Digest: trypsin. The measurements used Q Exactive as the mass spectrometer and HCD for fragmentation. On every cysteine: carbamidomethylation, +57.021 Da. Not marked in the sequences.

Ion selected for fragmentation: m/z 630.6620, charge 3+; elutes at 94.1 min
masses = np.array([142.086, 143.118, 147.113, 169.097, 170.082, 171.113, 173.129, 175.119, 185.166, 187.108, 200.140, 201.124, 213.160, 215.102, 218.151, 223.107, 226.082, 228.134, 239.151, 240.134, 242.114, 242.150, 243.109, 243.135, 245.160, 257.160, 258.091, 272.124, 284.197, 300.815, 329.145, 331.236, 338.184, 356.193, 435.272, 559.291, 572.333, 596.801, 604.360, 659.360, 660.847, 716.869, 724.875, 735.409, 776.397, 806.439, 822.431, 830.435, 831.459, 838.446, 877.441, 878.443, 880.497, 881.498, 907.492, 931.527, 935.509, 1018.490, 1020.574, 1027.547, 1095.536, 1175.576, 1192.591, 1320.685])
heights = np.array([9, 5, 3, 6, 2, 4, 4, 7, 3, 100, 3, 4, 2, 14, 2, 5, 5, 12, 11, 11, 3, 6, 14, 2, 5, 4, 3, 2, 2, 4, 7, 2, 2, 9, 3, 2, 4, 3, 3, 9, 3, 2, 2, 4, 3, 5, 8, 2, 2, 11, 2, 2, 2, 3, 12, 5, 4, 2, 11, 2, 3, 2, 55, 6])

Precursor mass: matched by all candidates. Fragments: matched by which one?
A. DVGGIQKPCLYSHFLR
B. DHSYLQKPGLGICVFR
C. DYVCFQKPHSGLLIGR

Candidate A, DVGGIQKPCLYSHFLR.

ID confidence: secure, 99%
Interpreted peaks: 175.119 y1 +R | 435.272 y3 +FL | 572.333 y4 +H | 659.360 y5 +S | 822.431 y6 +Y | 935.509 y7 +L | 1095.536 y8 +C | 1192.591 y9 +P | 596.801 y9++ | 1320.685 y10 +K | 660.847 y10++ | 724.875 y11++ +Q | 838.446 y14++ +GGI | 215.102 b2 +DV | 272.124 b3 +G | 329.145 b4 +G | 1175.576 y9-NH3 | 187.108 a2 | 143.118 internal GI-CO | 171.113 internal GI | 228.134 internal GGI | 242.150 internal IQ | 257.160 internal QK | 258.091 internal PC | 356.193 internal GGIQ